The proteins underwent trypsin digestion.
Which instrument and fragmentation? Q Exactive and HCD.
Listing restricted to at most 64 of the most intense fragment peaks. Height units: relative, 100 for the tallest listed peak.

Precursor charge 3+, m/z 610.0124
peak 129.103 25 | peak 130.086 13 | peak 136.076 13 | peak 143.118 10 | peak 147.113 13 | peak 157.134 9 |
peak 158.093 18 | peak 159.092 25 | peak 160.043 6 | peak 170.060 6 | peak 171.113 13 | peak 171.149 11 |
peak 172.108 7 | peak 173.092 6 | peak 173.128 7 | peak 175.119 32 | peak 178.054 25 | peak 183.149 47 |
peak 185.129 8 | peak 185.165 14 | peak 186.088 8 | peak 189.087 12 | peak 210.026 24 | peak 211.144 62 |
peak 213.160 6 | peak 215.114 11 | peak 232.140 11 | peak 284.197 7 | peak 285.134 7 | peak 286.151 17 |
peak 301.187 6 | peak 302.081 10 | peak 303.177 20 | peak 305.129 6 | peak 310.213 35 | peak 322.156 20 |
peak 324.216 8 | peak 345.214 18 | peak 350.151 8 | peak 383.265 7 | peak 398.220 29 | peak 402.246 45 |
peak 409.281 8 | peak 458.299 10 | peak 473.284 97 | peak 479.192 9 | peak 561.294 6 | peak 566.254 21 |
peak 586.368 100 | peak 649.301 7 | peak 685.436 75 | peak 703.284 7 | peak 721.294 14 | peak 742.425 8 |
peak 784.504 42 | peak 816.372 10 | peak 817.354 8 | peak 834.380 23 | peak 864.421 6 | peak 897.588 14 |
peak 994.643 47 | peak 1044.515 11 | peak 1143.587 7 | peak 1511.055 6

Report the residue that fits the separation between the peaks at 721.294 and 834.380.
Taking the difference yields 113.086, in agreement with leucine or isoleucine (L/I), residue mass 113.084.

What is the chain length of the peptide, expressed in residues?
Number of residues: 17.

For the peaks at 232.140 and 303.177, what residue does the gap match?
The observed gap, 71.037, agrees with the residue mass of alanine (A), 71.037.

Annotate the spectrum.
  175.119 y1
  232.140 y2
  303.177 y3
  402.246 y4
  473.284 y5
  586.368 y6
  685.436 y7
  784.504 y8
  897.588 y9
  994.643 y10
  350.151 b2
  479.192 b3
  721.294 b6
  834.380 b7
  1044.515 b9
  1143.587 b10
  158.093 y1-NH3
  215.114 y2-NH3
  286.151 y3-NH3
  703.284 b6-H2O
  816.372 b7-H2O
  817.354 b7-NH3
  322.156 a2
  143.118 int. GI-CO
  157.134 int. IA-CO
  171.113 int. GI
  183.149 int. IP-CO
  185.129 int. IA
  185.165 int. LV-CO
  186.088 int. GQ
  211.144 int. IP
  213.160 int. LV
  284.197 int. VIA
  310.213 int. PLV
  383.265 int. VVIA
  409.281 int. PLVV
  136.076 Y immonium
  159.092 W immonium

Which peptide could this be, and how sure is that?
- WYEGQGIPLVVIAVAGR 99%

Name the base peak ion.
Identity of m/z 586.368: y6 - the last 6 residues (IAVAGR), charge 1+.

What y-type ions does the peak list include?
y1, y2, y3, y4, y5, y6, y7, y8, y9 and y10.

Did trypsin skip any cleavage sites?
No missed cleavages.